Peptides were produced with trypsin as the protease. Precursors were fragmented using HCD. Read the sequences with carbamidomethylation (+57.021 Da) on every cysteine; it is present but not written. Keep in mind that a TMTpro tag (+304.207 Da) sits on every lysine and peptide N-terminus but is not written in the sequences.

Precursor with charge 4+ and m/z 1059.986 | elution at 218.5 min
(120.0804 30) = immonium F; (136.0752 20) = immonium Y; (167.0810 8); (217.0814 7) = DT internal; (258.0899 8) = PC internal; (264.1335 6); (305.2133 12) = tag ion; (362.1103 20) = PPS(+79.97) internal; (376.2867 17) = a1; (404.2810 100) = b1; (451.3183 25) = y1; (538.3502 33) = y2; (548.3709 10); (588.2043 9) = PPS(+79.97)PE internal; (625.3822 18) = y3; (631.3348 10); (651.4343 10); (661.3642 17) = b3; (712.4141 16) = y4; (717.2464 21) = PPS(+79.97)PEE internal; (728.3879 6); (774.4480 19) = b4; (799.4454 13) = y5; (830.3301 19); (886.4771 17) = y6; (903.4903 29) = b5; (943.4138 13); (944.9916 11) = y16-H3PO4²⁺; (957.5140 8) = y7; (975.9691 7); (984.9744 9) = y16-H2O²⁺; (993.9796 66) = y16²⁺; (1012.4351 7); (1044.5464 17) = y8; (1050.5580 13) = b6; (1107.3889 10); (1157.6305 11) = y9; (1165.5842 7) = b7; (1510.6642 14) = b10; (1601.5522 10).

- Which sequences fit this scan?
  VPCIEFDDDDYDTDFVPPS(+79.97)PEEIISASSSSSK, 99%

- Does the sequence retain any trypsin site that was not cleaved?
  Zero missed sites.

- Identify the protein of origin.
  RecQ-like DNA helicase BLM (BLM, P54132), residues 286 to 317.

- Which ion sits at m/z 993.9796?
  The ion at m/z 993.9796 is y16²⁺, corresponding to the last 16 residues (PPSPEEIISASSSSSK), charge 2+.